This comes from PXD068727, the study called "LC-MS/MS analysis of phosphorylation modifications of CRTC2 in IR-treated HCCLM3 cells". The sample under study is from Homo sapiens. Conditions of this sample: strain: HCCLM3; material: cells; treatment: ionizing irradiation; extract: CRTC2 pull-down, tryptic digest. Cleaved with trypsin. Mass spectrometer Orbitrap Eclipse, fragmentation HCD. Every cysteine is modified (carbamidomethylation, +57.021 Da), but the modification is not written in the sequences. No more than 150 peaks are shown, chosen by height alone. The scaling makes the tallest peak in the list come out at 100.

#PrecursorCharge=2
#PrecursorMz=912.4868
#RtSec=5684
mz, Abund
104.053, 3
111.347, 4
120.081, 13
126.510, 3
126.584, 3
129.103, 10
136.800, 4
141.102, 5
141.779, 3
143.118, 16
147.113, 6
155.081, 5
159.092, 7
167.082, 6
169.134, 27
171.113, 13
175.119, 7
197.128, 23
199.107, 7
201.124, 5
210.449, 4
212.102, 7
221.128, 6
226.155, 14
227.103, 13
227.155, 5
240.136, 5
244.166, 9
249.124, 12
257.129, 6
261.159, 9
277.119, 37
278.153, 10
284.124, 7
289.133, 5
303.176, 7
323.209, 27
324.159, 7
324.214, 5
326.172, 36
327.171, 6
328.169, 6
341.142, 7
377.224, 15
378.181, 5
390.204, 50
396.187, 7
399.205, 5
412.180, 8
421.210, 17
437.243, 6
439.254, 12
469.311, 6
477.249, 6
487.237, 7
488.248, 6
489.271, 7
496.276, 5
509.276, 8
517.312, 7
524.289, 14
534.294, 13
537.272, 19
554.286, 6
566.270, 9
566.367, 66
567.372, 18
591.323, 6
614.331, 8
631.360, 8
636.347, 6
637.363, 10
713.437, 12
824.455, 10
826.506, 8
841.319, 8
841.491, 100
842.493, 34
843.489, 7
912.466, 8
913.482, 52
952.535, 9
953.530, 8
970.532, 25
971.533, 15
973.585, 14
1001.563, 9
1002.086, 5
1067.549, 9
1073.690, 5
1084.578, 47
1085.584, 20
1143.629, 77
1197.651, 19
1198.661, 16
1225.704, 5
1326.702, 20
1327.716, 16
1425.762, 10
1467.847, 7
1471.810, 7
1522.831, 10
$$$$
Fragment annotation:
immonium M: 104.053
a2: 143.118
b2: 171.113
y1: 175.119
y2: 303.176
internal-PVE: 326.172
internal-MPV: 328.169
b4: 399.205
internal-PVEL: 439.254
y8-17^2: 477.249
y4: 517.312
y5-17: 614.331
y5: 631.360
y7-17: 824.455
y7: 841.491
y7 iso1: 842.493
y7 iso2: 843.489
y8-18: 952.535
y8-18 iso1: 953.530
y8: 970.532
y8 iso1: 971.533
y9-17: 1067.549
y9: 1084.578
y9 iso1: 1085.584
y10: 1197.651
y10 iso1: 1198.661
y11: 1326.702
y11 iso1: 1327.716
y12: 1425.762
y13: 1522.831
Best hit: VAMPVELNEPLNTLQR, high, 99%
Calculated monoisotopic mass: 1822.9611 Da
Precursor error: -1.1 ppm
Explained intensity: 37%
Residues whose order the peaks leave open: V1-A2, P10-L11, T13-L14